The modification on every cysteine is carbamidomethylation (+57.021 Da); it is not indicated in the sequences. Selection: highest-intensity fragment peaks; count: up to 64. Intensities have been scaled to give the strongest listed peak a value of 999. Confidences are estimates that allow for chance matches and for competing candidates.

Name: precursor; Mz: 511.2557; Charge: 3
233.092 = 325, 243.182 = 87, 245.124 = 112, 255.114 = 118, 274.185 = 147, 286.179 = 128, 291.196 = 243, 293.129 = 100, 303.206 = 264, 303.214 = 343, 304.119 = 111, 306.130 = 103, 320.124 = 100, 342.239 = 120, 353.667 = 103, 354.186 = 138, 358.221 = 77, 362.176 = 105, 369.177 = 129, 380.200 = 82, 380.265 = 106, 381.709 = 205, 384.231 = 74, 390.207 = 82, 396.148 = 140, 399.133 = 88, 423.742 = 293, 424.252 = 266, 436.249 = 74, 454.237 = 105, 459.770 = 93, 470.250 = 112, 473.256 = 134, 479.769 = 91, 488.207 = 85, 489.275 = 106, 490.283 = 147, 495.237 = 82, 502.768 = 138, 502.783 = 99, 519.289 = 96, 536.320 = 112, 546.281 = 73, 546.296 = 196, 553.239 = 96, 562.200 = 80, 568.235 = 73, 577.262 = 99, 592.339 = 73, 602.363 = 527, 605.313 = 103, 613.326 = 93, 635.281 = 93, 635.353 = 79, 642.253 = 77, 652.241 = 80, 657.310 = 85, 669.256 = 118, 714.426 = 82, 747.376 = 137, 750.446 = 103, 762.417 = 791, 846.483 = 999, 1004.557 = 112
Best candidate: YNYSSAPFLADKR
Probability correct: 99%
Alternative assignments: nothing close
Mods: none; Precursor mass error: -0.9 ppm; Share of listed intensity explained: 28%; Backbone bonds with an ion: 6 of 12; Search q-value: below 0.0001; Taxon: Caulobacter vibrioides; Precursor neutral mass: 1530.745 Da; Residues whose order the peaks leave open: Y1-Y3, S5-A6, P7-F8, A10-D11, K12-R13
What each peak is: {"y2": 303.214, "y7²⁺": 423.742, "y4": 489.275, "y9²⁺": 502.783, "y10²⁺": 546.296, "y5": 602.363, "b6-NH3": 669.256, "y7": 846.483, "y9": 1004.557}

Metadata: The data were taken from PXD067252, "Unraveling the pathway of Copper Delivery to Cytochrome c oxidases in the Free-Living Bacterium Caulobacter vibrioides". The material is from Caulobacter vibrioides NA1000. The sample: strain: NA1000; material: whole cells. Proteolysis: trypsin. Instrument of acquisition: timsTOF Pro.